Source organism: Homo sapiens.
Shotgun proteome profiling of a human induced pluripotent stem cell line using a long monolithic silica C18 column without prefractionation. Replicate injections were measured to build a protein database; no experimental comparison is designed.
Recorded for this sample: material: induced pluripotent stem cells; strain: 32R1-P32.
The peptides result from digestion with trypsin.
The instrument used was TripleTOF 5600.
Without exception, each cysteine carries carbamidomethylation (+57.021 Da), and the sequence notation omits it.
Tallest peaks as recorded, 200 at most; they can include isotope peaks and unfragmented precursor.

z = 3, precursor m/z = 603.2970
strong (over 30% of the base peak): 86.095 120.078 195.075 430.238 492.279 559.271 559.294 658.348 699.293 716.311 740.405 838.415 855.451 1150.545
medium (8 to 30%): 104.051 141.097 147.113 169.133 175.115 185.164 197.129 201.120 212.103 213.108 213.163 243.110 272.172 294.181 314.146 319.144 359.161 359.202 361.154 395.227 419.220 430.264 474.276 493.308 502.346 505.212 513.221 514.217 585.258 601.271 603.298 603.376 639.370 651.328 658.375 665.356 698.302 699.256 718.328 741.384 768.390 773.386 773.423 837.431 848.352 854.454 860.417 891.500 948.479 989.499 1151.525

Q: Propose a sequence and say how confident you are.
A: VLLGFSSDESDVEASPR
Estimated probability: 0.99

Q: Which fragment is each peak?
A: [(86.095, "Imm-L/I"), (120.078, "Imm-F"), (185.164, "a2"), (213.163, "b2"), (272.172, "y2"), (359.202, "y3"), (430.238, "y4"), (559.294, "y5"), (603.298, "precursor+++"), (658.348, "y6"), (773.386, "y7"), (860.417, "y8"), (948.479, "b9"), (1150.545, "b11")]

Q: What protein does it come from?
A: Inner nuclear membrane protein Man1 (LEMD3, Q9Y2U8), residues 135 to 151.

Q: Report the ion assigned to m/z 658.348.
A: Peak m/z 658.348 -> y6: the last 6 residues (VEASPR), charge 1+.

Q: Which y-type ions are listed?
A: y2, y3, y4, y5, y6, y7 and y8.